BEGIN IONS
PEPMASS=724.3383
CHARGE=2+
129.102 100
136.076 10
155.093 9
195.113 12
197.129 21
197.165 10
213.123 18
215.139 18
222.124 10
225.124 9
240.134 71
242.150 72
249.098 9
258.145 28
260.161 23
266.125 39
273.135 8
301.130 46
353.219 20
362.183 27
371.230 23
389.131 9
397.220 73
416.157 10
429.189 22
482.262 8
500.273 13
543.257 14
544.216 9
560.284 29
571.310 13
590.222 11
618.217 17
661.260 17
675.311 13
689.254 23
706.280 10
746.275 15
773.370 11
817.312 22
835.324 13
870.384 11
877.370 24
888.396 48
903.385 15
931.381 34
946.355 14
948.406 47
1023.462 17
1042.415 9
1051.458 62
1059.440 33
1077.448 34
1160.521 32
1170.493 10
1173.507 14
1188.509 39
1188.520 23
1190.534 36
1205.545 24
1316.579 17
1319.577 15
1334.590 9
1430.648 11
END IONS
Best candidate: KELEASDDYHQL, high, 99%
Elemental formula: C62H94N16O24
Mass error: -0.4 ppm
Bond coverage: 10 of 11
Residues whose order the peaks leave open: S6-D7
Peak identities:
* 260.16 = y2
* 397.22 = y3
* 560.28 = y4
* 675.31 = y5
* 877.37 = y7
* 948.41 = y8
* 1077.45 = y9
* 1190.53 = y10
* 1319.58 = y11
* 258.15 = b2
* 371.23 = b3
* 500.27 = b4
* 571.31 = b5
* 773.37 = b7
* 888.40 = b8
* 1051.46 = b9
* 1188.52 = b10
* 1316.58 = b11
* 242.15 = y2-H2O
* 543.26 = y4-NH3
* 931.38 = y8-NH3
* 1059.44 = y9-H2O
* 1173.51 = y10-NH3
* 240.13 = b2-H2O
* 353.22 = b3-H2O
* 482.26 = b4-H2O
* 870.38 = b8-H2O
* 1023.46 = a9
* 1160.52 = a10
* 266.13 = int(HQ)
* 273.14 = int(YH-CO)
* 301.13 = int(YH)
* 389.13 = int(ASDD)
* 416.16 = int(DYH)
* 429.19 = int(YHQ)
* 544.22 = int(DYHQ)
* 136.08 = imm(Y)

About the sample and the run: The specimen is from Caenorhabditis elegans. Sample conditions: strain: syp-4::ha(ie29); gfp::cosa-1(meIs8); genotype: HA-tagged SYP-4, GFP-tagged COSA-1; material: meiotic nuclei from germline; time: young adult (48 hours after L1); medium: peptone-enriched nematode growth medium with E. coli OP50; treatment: bait: anti-HA antibody (SYP-4::HA); extract: anti-HA immunoprecipitation, in-gel digestion. Proteins were subjected to digestion with chymotrypsin.